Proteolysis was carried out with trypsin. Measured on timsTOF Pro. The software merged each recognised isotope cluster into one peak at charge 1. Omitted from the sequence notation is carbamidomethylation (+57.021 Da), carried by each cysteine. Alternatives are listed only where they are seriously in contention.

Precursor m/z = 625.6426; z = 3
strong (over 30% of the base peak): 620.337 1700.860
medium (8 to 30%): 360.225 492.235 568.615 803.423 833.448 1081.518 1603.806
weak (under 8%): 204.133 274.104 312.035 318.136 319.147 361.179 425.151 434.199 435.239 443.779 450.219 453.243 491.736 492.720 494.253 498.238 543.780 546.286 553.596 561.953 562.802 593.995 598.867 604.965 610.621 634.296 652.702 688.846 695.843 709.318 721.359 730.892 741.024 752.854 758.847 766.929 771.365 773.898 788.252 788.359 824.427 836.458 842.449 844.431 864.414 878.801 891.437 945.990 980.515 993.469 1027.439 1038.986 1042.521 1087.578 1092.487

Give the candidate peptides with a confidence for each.
SSPGGLQHMFNVPYGVGK
Confidence in the match: 0.99

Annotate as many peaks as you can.
204.133 -> y2; 360.225 -> y4; 453.243 -> int(PGGLQ); 620.337 -> y6; 688.846 -> y12(2+); 773.898 -> y14(2+); 833.448 -> y8; 980.515 -> y9; 1603.806 -> y15; 1700.860 -> y16